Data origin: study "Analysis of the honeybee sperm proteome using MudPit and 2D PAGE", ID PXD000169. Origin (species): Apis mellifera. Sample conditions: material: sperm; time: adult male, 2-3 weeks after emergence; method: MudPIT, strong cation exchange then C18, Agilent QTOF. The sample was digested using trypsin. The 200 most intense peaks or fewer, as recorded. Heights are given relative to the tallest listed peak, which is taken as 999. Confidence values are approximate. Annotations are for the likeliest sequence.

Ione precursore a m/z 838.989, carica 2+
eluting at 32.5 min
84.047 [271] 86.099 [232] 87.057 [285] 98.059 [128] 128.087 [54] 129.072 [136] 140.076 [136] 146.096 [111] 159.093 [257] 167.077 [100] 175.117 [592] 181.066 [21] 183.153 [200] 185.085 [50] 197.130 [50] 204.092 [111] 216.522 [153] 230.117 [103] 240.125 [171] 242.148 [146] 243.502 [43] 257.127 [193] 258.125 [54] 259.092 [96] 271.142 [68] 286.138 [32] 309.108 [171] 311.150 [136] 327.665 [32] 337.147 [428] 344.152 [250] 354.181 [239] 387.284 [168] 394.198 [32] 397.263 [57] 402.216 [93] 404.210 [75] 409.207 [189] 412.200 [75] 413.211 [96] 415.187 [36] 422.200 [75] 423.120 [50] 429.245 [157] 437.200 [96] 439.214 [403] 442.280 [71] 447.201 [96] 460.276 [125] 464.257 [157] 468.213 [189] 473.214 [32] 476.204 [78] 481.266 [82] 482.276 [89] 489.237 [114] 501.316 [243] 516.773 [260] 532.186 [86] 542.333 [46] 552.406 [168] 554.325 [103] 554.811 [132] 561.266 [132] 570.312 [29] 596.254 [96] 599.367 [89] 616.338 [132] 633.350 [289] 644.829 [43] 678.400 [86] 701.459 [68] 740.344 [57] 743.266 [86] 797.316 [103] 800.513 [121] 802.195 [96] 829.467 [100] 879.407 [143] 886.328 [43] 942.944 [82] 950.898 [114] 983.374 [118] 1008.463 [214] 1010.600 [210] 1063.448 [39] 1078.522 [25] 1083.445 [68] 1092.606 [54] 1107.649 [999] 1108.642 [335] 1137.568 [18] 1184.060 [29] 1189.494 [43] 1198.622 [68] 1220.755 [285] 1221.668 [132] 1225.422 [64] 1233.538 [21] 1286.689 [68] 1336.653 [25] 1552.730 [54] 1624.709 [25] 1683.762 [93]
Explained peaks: 84.047 (imm Q-NH3), 86.099 (imm L/I), 87.057 (imm N), 175.117 (y1), 257.127 (b3), 258.125 (b3 13C), 344.152 (b4), 387.284 (y3), 439.214 (b5-H2O), 501.316 (y4), 542.333 (a6), 554.325 (y10^2), 570.312 (b6), 616.338 (y5), 1010.600 (y9), 1107.649 (y10), 1108.642 (y10 13C), 1220.755 (y11)
Peptide: QGASILPPALLDNLVR
Reliability: 99%
Close rivals: -
PTMs: none | Calculated monoisotopic mass: 1675.9621 Da | Intensity explained: 35% | Source protein: Probable serine/threonine-protein kinase kinX (LOC100577919, A0A7M7L9E8) | Protein's organism: Apis mellifera | Order not shown by the fragments: Q1-A3, P8-L11, L14-V15